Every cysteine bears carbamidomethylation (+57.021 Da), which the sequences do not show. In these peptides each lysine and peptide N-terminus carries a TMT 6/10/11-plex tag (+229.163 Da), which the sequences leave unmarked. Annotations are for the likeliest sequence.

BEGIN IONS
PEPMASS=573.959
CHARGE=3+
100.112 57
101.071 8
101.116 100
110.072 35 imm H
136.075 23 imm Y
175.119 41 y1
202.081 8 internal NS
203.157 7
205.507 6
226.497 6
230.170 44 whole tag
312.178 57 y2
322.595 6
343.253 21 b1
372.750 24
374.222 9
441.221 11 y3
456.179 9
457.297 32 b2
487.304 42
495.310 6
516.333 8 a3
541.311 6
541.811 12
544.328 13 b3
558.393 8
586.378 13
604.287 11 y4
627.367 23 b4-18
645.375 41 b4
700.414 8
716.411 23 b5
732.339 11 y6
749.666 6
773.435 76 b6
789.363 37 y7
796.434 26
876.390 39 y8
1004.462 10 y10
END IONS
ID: LNSTAGASGGAYEHR
Conf.: firm
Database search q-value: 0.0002
Protein match: Heterogeneous nuclear ribonucleoprotein H (HNRNPH1, P31943)
Taxon: Homo sapiens
Observed mass: 1718.855 Da
Order taken from the database: G10-A11

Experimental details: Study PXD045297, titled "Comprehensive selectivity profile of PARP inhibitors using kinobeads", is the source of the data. The specimen is from Homo sapiens. Sample details: material: lysate mix of HEK293, K-562, HepG2 cells and placenta; method: kinobeads pull-down, TMT labelled. Peptides were produced with trypsin as the protease.